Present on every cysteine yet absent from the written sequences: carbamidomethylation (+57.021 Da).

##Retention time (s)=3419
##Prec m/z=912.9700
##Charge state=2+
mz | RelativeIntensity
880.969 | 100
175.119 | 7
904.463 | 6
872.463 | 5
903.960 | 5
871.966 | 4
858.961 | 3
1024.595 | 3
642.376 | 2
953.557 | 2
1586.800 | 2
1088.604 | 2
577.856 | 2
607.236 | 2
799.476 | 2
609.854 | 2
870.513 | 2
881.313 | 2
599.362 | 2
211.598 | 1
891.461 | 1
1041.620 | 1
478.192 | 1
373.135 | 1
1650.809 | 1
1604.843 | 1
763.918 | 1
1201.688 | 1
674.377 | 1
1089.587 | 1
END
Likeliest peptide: FSNEEIAM[+15.9949]ATVTALRR (about even, 60%)
Neutral mass: 1823.925 Da
Interpreted peaks: 880.969 is prec-CH4SO++ | 175.119 is y1 | 904.463 is prec-NH3++ | 903.960 is prec-H2O++ | 642.376 is y12-CH4SO++ | 577.856 is y11-CH4SO++ | 607.236 is b5 | 799.476 is y7-NH3 | 609.854 is y11++ | 870.513 is y8-NH3 | 599.362 is y5-NH3 | 1041.620 is y10-CH4SO | 478.192 is b4 | 1650.809 is b15 | 1201.688 is y11-NH3 | 674.377 is y12++

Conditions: Sample: Mus musculus. The peptides result from digestion with trypsin. Spectra from Q Exactive HF, fragmentation method HCD.